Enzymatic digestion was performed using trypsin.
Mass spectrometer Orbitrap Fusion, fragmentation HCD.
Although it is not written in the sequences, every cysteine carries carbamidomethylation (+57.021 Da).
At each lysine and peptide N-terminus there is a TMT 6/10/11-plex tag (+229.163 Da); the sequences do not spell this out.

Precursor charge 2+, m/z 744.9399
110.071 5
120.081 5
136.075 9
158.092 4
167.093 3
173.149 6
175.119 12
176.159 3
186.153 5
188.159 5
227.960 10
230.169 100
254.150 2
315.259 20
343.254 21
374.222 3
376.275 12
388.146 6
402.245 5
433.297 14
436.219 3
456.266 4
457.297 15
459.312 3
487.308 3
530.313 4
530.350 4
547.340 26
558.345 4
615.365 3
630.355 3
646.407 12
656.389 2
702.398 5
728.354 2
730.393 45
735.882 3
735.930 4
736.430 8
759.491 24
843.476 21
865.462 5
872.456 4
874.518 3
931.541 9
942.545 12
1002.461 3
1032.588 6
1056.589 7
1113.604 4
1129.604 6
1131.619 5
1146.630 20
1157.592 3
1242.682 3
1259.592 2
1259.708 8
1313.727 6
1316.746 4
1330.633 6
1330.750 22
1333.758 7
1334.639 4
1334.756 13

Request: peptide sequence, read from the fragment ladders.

Charge 2+ and m/z 744.9399 put the neutral mass of the precursor at 1487.865 Da.

y-ion series, C-terminus onward, starting at 19.018 (water plus a proton):
y1 376.275: +357.257 = K(+229.16)
y2 433.297: +57.022 = G
y3 547.340: +114.043 = N
y4 646.407: +99.067 = V
y5 759.491: +113.084 = L/I
y6 874.518: +115.027 = D
y7 931.541: +57.023 = G
y8 1032.588: +101.047 = T
y9 1146.630: +114.042 = N
Going from the last y ion to the whole peptide (MH+): 342.24 = L/I with the terminal +229.16

b series, N-terminal residue first, counted from a proton (1.007):
b1 343.254: +342.247 = L/I with the terminal +229.16
b2 457.297: +114.043 = N
b3 558.345: +101.048 = T
b4 615.365: +57.020 = G
b5 730.393: +115.028 = D
b6 843.476: +113.083 = L/I
b7 942.545: +99.069 = V
b8 1056.589: +114.044 = N
b9 1113.604: +57.015 = G
MH+ minus water minus the last b ion: 357.26 = K(+229.16)

Calculated mass 1487.871 Da; matched peptide INTGDLVNGK. The masses do not tell L from I, so that choice is not read from the ladders.

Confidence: 99%
Fragment assignments: {"376.275": "y1", "433.297": "y2", "547.340": "y3", "646.407": "y4", "759.491": "y5", "874.518": "y6", "931.541": "y7", "1032.588": "y8", "1146.630": "y9", "343.254": "b1", "457.297": "b2", "558.345": "b3", "615.365": "b4", "730.393": "b5", "843.476": "b6", "942.545": "b7", "1056.589": "b8", "1113.604": "b9", "530.313": "y3-NH3", "1129.604": "y9-NH3", "315.259": "a1", "530.350": "a3", "702.398": "a5", "735.930": "precursor-H2O^2", "736.430": "precursor-NH3^2", "388.146": "internal-NTGD", "230.169": "intact tag"}